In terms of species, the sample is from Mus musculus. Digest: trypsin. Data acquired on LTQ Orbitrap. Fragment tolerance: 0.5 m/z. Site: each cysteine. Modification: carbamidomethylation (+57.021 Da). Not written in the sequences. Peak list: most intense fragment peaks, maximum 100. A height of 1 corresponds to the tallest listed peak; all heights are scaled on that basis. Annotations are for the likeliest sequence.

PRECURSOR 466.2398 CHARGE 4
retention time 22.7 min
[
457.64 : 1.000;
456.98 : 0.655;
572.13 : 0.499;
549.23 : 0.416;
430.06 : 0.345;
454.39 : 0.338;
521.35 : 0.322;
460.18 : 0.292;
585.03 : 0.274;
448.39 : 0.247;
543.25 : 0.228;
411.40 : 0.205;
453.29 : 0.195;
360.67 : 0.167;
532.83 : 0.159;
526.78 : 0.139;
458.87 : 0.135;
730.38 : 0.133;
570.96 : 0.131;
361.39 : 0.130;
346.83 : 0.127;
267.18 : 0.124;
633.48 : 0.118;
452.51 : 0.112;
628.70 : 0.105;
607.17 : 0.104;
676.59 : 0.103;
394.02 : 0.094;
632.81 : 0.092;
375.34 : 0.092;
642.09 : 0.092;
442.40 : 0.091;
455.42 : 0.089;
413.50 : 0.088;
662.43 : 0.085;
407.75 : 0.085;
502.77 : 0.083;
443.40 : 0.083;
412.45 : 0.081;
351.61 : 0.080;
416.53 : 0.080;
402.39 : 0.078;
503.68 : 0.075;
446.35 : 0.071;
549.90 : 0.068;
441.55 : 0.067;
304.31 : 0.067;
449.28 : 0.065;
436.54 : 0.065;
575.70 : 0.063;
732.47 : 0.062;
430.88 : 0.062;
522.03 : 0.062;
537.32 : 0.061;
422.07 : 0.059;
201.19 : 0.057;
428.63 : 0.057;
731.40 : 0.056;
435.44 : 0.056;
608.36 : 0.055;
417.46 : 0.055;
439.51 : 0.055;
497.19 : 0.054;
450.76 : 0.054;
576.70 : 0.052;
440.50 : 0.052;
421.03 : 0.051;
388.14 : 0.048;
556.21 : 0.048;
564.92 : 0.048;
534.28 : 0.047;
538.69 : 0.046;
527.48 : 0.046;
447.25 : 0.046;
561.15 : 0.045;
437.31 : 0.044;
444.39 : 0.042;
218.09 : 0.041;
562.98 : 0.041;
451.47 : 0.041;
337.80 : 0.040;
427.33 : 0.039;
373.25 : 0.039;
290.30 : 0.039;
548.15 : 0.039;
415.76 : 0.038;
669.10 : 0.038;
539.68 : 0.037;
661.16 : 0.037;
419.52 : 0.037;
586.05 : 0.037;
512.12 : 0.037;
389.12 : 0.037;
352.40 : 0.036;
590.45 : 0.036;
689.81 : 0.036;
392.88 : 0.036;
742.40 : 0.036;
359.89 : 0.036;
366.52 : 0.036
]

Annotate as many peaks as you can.
267.18 y(2) +NK[Label:13C(6)] | 742.40 y(6) | 521.35 y(9)++ +LSV | 572.13 y(10)++ +T | 628.70 y(11)++ +L | 549.23 y(14)+++ +HDH | 218.09 b(2) +GC | 607.17 b(5) +HDH | 360.67 b(6)++ +L | 411.40 b(7)++ +T | 457.64 b(12)+++ | 608.36 b(5) 13C

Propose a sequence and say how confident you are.
GCHDHLTLSVSR[Label:13C(6)]PENK[Label:13C(6)] [very strong, 98%]

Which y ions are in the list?
y2, y6, y9, y10, y11 and y14.